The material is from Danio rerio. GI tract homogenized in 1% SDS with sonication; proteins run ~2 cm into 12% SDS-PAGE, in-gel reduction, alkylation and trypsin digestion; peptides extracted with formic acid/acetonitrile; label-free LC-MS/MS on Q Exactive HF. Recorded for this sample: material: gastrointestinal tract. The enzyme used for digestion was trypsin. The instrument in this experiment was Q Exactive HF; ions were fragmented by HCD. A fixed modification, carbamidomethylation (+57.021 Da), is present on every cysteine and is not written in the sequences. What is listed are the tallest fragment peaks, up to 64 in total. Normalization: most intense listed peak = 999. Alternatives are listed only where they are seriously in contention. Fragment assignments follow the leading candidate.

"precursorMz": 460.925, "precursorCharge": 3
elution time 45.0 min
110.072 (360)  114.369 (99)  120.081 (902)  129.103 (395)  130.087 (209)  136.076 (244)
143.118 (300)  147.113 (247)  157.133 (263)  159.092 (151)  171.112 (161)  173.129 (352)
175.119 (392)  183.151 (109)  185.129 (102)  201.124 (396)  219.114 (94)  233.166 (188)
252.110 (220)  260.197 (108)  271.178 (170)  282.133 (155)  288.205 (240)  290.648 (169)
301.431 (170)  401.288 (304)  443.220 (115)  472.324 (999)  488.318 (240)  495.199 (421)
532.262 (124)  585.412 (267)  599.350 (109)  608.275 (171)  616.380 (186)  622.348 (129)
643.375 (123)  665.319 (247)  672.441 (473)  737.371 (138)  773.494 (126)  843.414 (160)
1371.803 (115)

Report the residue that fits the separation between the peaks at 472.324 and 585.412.
A difference of 113.088 is observed; it matches leucine or isoleucine (L/I), residue mass 113.084.

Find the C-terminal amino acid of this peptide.
R, that is, arginine.

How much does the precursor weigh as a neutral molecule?
Using (m/z − 1.00728) × 3, the mass is 1379.753 Da.

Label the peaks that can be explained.
imm. H at 110.072, y1 at 175.119, b2 at 252.110, y2-NH3 at 271.178, y2 at 288.205, y3 at 401.288, y4 at 472.324, b4 at 495.199, y5 at 585.412, b5 at 608.275, y6 at 672.441, y7 at 773.494

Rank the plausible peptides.
#1 NHQDITSIAILR (confidence 99%)

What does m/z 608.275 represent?
m/z: 608.275 | Ion: b5 | Description: the first 5 residues (NHQDI), charge 1+